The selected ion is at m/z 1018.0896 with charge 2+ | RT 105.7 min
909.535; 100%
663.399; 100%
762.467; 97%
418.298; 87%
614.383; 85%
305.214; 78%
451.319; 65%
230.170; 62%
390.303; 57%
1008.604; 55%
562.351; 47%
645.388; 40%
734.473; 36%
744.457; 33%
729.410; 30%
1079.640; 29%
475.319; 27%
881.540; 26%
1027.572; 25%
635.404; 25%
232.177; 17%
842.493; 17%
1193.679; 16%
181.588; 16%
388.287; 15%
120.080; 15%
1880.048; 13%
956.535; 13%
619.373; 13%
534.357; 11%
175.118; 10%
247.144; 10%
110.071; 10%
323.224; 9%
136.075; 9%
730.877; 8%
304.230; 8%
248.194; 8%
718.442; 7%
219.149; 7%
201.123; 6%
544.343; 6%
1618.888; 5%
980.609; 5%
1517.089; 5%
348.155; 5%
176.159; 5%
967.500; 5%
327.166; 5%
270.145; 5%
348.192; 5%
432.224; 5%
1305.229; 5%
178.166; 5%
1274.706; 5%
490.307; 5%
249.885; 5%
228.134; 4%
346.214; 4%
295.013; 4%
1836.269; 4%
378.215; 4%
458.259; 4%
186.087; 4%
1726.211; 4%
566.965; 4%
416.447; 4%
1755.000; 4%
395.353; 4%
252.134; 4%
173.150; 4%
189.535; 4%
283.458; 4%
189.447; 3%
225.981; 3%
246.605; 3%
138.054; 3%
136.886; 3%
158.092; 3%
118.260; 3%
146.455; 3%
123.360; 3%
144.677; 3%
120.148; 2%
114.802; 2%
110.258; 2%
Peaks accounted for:
immonium F 120.080
immonium Y 136.075
internal AN-CO 158.092
internal AN 186.087
internal TV 201.123
internal VF-CO 219.149
internal NL 228.134
internal VF 247.144
cleaved tag 305.214
internal VFV 346.214
internal TVF 348.192
a1 390.303
b1 418.298
internal FVAN 432.224
y1 451.319
b2 475.319
a3 534.357
b3-H2O 544.343
b3 562.351
y2 614.383
a4 635.404
b4-H2O 645.388
b4 663.399
y3 729.410
a5 734.473
b5-H2O 744.457
b5 762.467
y4 842.493
a6 881.540
b6 909.535
y5 956.535
a7 980.609
b7 1008.604
y6 1027.572
b8 1079.640
b9 1193.679
Possible identities:
  [+304.2071]-LGSTVFVANLDYK[+304.2071] 0.99
PTMs: a TMTpro tag on the N-terminus and a TMTpro tag on K13
Formula: C82[13C]14H153N17[15N]4O26
Intensity explained: 78%
Bonds covered: 12 of 12
Organism: Mus musculus

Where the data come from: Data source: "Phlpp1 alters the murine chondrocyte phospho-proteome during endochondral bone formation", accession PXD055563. The sample was prepared from Mus musculus. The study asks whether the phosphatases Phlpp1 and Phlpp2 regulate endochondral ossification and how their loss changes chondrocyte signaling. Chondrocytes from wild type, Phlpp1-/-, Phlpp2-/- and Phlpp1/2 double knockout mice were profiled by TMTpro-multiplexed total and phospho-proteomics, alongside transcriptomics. Recorded for this sample: material: chondrocytes; extract: total protein (unenriched); fraction: 05. enzyme=trypsin. Spectrometer: Orbitrap Fusion Lumos.